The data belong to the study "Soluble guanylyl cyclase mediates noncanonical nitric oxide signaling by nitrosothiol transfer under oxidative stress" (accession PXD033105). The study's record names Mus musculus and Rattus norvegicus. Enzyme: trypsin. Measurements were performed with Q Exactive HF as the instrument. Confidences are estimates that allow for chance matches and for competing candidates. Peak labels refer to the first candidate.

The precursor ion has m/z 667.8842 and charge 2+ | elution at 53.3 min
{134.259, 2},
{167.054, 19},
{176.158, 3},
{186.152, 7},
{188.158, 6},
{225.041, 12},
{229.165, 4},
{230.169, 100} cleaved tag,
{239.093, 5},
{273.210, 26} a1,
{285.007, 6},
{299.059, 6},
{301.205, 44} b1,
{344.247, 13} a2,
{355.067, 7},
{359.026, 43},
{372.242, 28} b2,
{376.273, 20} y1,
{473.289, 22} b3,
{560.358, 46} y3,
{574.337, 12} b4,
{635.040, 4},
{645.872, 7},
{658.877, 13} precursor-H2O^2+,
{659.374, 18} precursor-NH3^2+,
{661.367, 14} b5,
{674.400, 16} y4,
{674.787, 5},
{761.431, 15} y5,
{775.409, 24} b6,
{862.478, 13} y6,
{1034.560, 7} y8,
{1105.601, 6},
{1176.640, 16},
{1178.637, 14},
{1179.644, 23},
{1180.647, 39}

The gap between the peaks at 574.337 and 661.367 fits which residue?
The spacing of 87.030 matches serine (S), whose residue mass is 87.032.

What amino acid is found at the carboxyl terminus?
K, lysine.

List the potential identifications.
1) (+229.16)-AATTSNPSK(+229.16)	99%

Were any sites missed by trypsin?
No missed cleavages.

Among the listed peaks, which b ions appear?
b1, b2, b3, b4, b5 and b6.

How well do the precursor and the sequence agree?
Error -5.1 ppm vs. calculated m/z 667.8876.